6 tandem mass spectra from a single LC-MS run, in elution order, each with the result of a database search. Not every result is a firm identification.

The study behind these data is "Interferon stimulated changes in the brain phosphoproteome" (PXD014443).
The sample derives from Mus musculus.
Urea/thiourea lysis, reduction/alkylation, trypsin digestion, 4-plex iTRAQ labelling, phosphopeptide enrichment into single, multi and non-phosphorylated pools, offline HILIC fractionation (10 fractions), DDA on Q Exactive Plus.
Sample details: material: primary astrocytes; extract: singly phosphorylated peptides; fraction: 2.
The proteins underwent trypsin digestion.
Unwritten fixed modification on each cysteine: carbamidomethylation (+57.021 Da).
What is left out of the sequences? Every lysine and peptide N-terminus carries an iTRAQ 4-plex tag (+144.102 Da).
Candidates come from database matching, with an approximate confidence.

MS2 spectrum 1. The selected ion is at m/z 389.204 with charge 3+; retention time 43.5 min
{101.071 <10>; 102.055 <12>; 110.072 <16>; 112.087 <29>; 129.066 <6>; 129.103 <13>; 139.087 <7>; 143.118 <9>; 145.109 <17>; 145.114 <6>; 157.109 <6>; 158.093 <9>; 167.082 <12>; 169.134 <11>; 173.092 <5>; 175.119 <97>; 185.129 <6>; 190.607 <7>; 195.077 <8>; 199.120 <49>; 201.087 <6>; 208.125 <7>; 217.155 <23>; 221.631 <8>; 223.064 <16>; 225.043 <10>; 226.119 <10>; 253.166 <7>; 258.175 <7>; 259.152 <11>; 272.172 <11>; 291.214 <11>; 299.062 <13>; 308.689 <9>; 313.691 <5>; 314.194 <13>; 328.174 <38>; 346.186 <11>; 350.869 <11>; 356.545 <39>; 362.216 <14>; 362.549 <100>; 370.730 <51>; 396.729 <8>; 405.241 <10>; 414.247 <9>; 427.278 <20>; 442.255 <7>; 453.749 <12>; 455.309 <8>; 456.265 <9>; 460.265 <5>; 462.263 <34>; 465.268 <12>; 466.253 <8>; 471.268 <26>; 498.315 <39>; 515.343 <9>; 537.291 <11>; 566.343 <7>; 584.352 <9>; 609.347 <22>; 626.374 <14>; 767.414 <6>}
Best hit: NS[Phospho]PQALRR
Chance of being right: 99%
Modified residues: phosphorylation on S2
Monoisotopic mass: 1164.5887 Da
Share of listed intensity explained: 42%
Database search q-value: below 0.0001
Measured neutral mass: 1164.590 Da
Marked peaks: 175.119 -> y1; 370.730 -> y6++; 498.315 -> y4-NH3; 356.545 -> p-H3PO4+++; 328.174 -> b2-H3PO4; 112.087 -> R-NH3 immonium; 427.278 -> y3-NH3; 145.109 -> cleaved tag; 362.216 -> y6-NH3++; 626.374 -> y5-NH3; 314.194 -> y2-NH3; 259.152 -> b1; 405.241 -> y7-H3PO4++; 101.071 -> Q immonium; 158.093 -> y1-NH3; 515.343 -> y4; 566.343 -> internal-PQALR; 258.175 -> y4++; 157.109 -> y1-H2O; 313.691 -> y5-NH3++

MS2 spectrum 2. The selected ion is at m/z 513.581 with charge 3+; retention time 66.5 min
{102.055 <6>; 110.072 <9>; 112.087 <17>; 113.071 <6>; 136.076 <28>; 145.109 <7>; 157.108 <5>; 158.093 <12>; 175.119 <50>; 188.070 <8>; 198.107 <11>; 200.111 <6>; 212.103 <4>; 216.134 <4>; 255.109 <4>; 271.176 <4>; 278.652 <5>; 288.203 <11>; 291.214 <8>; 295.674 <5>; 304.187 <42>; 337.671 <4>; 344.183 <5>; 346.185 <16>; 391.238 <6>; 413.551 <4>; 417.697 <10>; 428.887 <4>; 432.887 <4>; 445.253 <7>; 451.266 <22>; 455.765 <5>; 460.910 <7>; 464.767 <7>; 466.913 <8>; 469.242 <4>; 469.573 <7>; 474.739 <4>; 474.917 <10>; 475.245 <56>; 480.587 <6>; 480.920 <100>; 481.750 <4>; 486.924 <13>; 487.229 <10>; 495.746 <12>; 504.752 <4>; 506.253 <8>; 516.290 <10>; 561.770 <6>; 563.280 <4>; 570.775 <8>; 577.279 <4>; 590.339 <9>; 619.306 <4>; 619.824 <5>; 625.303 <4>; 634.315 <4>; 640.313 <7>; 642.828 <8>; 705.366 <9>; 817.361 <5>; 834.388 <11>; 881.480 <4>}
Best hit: REGS[Phospho]YDRYLR
Chance of being right: 99%
Modified residues: phosphorylation on S4
Monoisotopic mass: 1537.7160 Da
Share of listed intensity explained: 55%
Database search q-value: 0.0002
Measured neutral mass: 1537.721 Da
Marked peaks: 480.920 -> p-H3PO4+++; 175.119 -> y1; 304.187 -> y4++; 136.076 -> Y immonium; 451.266 -> y3; 112.087 -> R-NH3 immonium; 158.093 -> y1-NH3; 495.746 -> b7-H3PO4++; 288.203 -> y2; 834.388 -> b6-H3PO4; 417.697 -> b6-H3PO4++; 590.339 -> y4-NH3; 705.366 -> y5-NH3; 570.775 -> y9-H3PO4++; 506.253 -> y8-H3PO4++; 145.109 -> cleaved tag; 102.055 -> E immonium; 278.652 -> b4-H3PO4++; 295.674 -> y4-NH3++; 157.108 -> y1-H2O; 271.176 -> y2-NH3; 577.279 -> b8-H3PO4++

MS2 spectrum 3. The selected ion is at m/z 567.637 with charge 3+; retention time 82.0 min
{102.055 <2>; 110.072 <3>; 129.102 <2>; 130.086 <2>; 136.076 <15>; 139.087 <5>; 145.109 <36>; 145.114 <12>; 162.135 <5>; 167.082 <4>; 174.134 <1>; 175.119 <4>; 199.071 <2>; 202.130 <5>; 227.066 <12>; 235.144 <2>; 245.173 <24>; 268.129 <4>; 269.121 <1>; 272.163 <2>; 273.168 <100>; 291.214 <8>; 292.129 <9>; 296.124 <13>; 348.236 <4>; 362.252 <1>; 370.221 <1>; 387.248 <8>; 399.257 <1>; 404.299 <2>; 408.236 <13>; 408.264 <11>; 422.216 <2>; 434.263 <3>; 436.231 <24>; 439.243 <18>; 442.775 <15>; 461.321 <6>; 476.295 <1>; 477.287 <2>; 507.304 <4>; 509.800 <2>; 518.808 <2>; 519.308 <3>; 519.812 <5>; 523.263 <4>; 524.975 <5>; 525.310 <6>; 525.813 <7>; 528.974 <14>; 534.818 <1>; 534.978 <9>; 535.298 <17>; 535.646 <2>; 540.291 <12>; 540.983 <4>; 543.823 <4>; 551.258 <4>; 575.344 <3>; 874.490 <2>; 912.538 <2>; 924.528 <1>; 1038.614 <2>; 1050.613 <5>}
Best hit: GAYVPSS[Phospho]PTRLGK
Chance of being right: 90%
Modified residues: phosphorylation on S7
Monoisotopic mass: 1699.8902 Da
Share of listed intensity explained: 60%
Measured neutral mass: 1699.889 Da
Marked peaks: 273.168 -> b2; 145.109 -> cleaved tag; 436.231 -> b3; 245.173 -> a2; 535.298 -> b4; 442.775 -> y7-H3PO4++; 136.076 -> Y immonium; 408.236 -> a3; 408.264 -> y6++; 534.978 -> p-H3PO4+++; 291.214 -> y1; 461.321 -> y3; 525.310 -> internal-PTRLG; 202.130 -> b1; 507.304 -> a4; 348.236 -> y2; 174.134 -> a1; 534.818 -> y9-H3PO4++; 399.257 -> y6-H2O++

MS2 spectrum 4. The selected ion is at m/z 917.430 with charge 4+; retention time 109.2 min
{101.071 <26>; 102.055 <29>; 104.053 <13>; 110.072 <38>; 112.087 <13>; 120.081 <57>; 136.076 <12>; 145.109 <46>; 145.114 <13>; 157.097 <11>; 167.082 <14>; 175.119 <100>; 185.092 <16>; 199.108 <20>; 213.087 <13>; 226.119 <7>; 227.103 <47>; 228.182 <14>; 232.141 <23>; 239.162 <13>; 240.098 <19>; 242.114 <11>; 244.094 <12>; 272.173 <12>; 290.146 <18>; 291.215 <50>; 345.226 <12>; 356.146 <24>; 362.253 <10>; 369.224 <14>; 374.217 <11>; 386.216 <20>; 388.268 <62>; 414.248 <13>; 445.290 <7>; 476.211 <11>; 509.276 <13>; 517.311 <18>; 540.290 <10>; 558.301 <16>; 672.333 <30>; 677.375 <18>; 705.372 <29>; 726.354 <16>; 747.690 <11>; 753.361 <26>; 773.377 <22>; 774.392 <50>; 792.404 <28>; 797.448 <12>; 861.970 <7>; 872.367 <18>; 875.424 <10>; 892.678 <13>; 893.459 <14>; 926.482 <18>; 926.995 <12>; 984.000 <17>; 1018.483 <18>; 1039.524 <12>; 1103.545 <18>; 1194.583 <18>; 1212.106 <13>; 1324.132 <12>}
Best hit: SLS[Phospho]SGFSPEEAQQQDEEFEKKTPVGEDR
Chance of being right: 70%
Other contenders: SLSS[Phospho]GFSPEEAQQQDEEFEKKTPVGEDR (15%)
Localization is not certain.
Measured neutral mass: 3665.691 Da
Marked peaks (top candidate): 175.119 -> y1; 120.081 -> F immonium; 145.109 -> cleaved tag; 672.333 -> y6; 102.055 -> E immonium; 705.372 -> b6-H3PO4; 792.404 -> b7-H3PO4; 101.071 -> Q immonium; 356.146 -> internal-PEE; 232.141 -> b1; 773.377 -> y7; 290.146 -> y2; 926.482 -> y13++; 872.367 -> b7-H2O; 1103.545 -> y16-NH3++; 984.000 -> y14++; 558.301 -> b5-H3PO4; 414.248 -> b3-H3PO4; 112.087 -> R-NH3 immonium; 1039.524 -> y15-NH3++; 797.448 -> y11++; 345.226 -> b2; 476.211 -> y4; 861.970 -> y12++

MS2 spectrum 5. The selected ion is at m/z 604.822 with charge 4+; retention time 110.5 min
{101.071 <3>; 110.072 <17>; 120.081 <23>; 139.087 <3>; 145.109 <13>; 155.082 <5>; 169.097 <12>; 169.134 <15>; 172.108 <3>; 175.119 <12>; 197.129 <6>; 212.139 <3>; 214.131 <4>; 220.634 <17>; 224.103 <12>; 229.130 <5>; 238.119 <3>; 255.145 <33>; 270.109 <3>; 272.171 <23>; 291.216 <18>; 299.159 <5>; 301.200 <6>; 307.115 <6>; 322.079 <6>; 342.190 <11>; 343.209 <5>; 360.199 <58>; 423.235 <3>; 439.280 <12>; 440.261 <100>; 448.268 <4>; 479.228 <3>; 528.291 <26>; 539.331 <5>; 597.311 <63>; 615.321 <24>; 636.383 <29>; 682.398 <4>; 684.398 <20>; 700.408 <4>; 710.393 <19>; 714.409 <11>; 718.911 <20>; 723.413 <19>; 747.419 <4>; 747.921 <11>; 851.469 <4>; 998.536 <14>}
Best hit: SQPASIPGS[Phospho]PKFQSPVPAPR
Chance of being right: 99%
Modified residues: phosphorylation on S9
Monoisotopic mass: 2415.2555 Da
Share of listed intensity explained: 82%
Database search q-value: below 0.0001
Measured neutral mass: 2415.259 Da
Marked peaks: 440.261 -> y4; 597.311 -> b5-H2O; 360.199 -> b2; 255.145 -> y2-NH3; 636.383 -> y6; 528.291 -> b4; 615.321 -> b5; 120.081 -> F immonium; 272.171 -> y2; 684.398 -> y11++; 718.911 -> y12-H3PO4++; 723.413 -> y7; 710.393 -> b6-H2O; 220.634 -> y4++; 169.134 -> internal-PV-CO; 998.536 -> y9; 145.109 -> cleaved tag; 169.097 -> internal-PA; 175.119 -> y1; 342.190 -> b2-H2O; 197.129 -> internal-PV; 322.079 -> internal-PGS[Phospho]; 155.082 -> internal-PG; 343.209 -> y3; 539.331 -> y5; 747.419 -> y13-H3PO4++; 851.469 -> y8; 423.235 -> y4-NH3; 101.071 -> Q immonium; 172.108 -> y3++

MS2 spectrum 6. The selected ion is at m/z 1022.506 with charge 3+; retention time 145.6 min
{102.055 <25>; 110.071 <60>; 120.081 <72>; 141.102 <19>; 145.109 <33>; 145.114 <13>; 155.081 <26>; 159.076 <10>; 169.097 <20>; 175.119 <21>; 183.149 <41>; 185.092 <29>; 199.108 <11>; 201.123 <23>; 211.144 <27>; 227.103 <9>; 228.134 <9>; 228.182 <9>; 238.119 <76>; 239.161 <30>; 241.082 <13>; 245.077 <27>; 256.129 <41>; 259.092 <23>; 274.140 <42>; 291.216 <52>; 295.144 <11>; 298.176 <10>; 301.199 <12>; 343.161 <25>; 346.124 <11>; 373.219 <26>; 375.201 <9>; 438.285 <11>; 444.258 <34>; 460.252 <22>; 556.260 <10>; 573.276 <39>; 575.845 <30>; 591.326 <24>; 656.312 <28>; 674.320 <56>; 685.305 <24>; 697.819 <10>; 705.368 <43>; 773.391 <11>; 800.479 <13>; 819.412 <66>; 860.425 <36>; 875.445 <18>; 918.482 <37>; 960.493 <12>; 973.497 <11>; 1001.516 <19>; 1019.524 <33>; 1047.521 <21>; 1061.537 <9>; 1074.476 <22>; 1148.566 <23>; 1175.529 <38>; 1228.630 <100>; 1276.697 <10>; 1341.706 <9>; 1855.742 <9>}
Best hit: NQGETPTSDTPGTFFLPASLSANNTPTR
Chance of being right: 90%
Modified residues: only the fixed ones
Monoisotopic mass: 3064.4860 Da
Share of listed intensity explained: 40%
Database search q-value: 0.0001
Measured neutral mass: 3064.496 Da
Marked peaks: 1228.630 -> y12; 238.119 -> internal-TPG-H2O; 120.081 -> F immonium; 674.320 -> b5; 256.129 -> internal-TPG; 573.276 -> b4; 1175.529 -> b10; 860.425 -> y8; 145.109 -> cleaved tag; 656.312 -> b5-H2O; 373.219 -> y3; 343.161 -> y6-NH3++; 102.055 -> E immonium; 1074.476 -> b9; 175.119 -> y1; 773.391 -> y7; 973.497 -> y9; 1341.706 -> y13